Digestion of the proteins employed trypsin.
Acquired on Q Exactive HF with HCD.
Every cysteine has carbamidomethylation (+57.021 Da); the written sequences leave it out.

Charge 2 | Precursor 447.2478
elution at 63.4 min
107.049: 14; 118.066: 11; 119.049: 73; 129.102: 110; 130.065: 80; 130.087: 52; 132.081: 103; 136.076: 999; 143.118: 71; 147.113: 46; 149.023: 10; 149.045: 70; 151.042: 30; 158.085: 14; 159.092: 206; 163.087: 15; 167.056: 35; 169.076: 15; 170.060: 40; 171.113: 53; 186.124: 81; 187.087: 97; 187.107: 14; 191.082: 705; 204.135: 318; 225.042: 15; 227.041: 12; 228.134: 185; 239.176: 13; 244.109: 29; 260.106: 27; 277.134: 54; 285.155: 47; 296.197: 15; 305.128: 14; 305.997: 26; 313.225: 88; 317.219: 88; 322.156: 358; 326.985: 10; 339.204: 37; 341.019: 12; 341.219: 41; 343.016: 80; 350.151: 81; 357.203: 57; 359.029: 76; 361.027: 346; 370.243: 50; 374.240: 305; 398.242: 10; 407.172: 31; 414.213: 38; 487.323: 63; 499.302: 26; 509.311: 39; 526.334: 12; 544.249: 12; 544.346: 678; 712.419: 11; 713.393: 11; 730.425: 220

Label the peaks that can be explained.
147.113: y(1); 204.135: y(2); 317.219: y(3); 374.240: y(4); 487.323: y(5); 544.346: y(6); 730.425: y(7); 350.151: b(2); 407.172: b(3); 129.102: y(1)-H2O; 130.087: y(1)-NH3; 186.124: y(2)-H2O; 187.107: y(2)-NH3; 713.393: y(7)-NH3; 357.203: y(7)-NH3²⁺; 322.156: a(2); 143.118: int GI-CO; 171.113: int GI; 228.134: int GIG; 244.109: int WG; 341.219: int GIGL; 414.213: int WGIG; 136.076: imm Y; 159.092: imm W

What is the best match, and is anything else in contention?
YWGIGLGK
Posterior probability: 99%